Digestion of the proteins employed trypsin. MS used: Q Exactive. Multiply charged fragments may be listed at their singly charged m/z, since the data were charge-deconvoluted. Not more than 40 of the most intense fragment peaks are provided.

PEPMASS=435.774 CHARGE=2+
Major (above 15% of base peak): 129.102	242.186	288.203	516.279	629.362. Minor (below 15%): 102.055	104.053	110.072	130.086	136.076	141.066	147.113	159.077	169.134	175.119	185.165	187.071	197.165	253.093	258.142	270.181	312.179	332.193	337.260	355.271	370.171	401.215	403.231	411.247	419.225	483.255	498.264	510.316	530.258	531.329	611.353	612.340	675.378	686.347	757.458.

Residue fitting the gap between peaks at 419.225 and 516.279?
Taking the difference yields 97.054, in agreement with proline (P), residue mass 97.053.

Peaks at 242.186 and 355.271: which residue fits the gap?
The step is 113.085; leucine or isoleucine (L/I) has residue mass 113.084 and matches it.

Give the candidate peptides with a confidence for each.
{"LKLPSGQK": "99%"}

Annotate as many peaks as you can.
y(1) 147.113
y(3) 332.193
y(4) 419.225
y(5) 516.279
y(6) 629.362
y(7) 757.458
b(2) 242.186
b(3) 355.271
b(5)²⁺ 270.181
y(1)-H2O 129.102
y(1)-NH3 130.086
y(2)-NH3 258.142
y(4)-H2O 401.215
y(5)-H2O 498.264
y(6)-H2O 611.353
y(6)-NH3 612.340
b(3)-H2O 337.260
int PSGQ 370.171

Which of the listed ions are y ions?
y1, y3, y4, y5, y6 and y7.

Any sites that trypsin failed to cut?
1, on the C-terminal side of K2.

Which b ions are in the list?
b2, b3 and b5.

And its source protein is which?
60S ribosomal protein L2, putative (Tb05.28F8.80, Q57W56), residues 148 to 155.